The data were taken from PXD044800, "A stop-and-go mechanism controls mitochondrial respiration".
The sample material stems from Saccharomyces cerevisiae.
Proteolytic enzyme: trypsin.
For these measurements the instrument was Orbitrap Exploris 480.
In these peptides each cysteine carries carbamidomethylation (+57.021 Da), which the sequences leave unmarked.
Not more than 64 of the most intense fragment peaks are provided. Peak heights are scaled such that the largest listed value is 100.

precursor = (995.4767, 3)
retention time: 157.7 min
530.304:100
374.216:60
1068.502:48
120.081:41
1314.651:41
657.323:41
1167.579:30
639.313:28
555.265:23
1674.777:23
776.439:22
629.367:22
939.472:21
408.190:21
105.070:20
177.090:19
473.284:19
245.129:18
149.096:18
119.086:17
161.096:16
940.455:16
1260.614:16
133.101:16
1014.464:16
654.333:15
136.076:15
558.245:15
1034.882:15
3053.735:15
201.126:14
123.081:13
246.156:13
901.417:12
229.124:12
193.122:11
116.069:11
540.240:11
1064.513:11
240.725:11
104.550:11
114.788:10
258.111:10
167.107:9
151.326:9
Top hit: ATAGEAGVPFYFVSGSEFVEM[Dioxidation]FVGVGAAR
Certainty: good
Monoisotopic mass: 2983.4062 Da
Matched intensity: 65%
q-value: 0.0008
Protein: Mitochondrial inner membrane m-AAA protease component YTA12 (YTA12, P40341)
Identified fragments:
mz,ion
120.081,F immonium
136.076,Y immonium
245.129,internal PF
246.156,y2+
258.111,internal AGE
374.216,y4+
408.190,internal PFY
473.284,y5+
530.304,y6+
540.240,b7-H2O+
558.245,b7+
629.367,y7+
639.313,b8-H2O+
654.333,internal PFYFV
657.323,b8+
776.439,y8+
939.472,y9+
1064.513,b11+
1068.502,y10+
1167.579,y11+
1314.651,y12+
1674.777,y16+